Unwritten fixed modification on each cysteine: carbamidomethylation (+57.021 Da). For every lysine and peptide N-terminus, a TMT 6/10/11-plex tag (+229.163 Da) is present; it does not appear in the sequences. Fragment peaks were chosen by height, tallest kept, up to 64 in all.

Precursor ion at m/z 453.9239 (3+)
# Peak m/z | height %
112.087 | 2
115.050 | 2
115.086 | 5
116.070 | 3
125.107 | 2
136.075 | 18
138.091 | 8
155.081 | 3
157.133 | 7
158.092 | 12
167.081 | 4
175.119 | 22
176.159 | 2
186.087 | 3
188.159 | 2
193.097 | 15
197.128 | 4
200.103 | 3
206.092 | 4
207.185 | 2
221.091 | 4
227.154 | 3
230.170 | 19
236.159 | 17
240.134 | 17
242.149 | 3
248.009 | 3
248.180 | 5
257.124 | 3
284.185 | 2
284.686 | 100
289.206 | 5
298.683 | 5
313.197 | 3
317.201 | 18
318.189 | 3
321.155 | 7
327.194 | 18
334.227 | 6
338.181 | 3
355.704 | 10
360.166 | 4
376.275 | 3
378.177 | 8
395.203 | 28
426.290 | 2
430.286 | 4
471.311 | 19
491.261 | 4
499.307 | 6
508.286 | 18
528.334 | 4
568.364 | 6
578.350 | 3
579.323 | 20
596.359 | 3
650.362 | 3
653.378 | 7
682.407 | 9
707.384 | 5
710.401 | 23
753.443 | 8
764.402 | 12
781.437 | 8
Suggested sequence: SLS[Dehydrated]PGGAALGYR
Conf.: strong
Modified residues: dehydration on S3; Formula: C58[13C]4H99N16[15N]O17; Error: -0.8 ppm; Intensity explained: 58%; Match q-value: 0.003; Protein match: RNA-binding protein 15 (RBM15, Q96T37); Species: Homo sapiens; Neutral mass: 1358.750 Da; Stretches of unproven order: none
Assignments: immonium R-NH3 = 112.09, int(GG) = 115.05, immonium Y = 136.08, int(PG) = 155.08, y1-NH3+ = 158.09, int(S[Dehydrated]P) = 167.08, y1+ = 175.12, int(GGA) = 186.09, int(GY-CO) = 193.10, int(GAA) = 200.10, int(GY) = 221.09, whole tag = 230.17, int(ALG) = 242.15, int(GGAA) = 257.12, a1+ = 289.21, b1+ = 317.20, y2-NH3+ = 321.16, y2+ = 338.18, y3-NH3+ = 378.18, y3+ = 395.20, b2+ = 430.29, a3+ = 471.31, y4-NH3+ = 491.26, b3+ = 499.31, y4+ = 508.29, a4+ = 568.36, b4-H2O+ = 578.35, y5+ = 579.32, b4+ = 596.36, y6+ = 650.36, b5+ = 653.38, a6+ = 682.41, y7+ = 707.38, b6+ = 710.40, a7+ = 753.44, y8+ = 764.40, b7+ = 781.44

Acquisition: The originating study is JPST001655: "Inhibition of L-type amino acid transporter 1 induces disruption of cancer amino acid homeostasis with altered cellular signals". The biological source of the sample is Homo sapiens. Experimental condition: material: biliary tract cancer cells; strain: KKU-100; time: 30 min; extract: Fe(III)-IMAC phosphopeptide enrichment. enzyme=trypsin. Run on Q Exactive.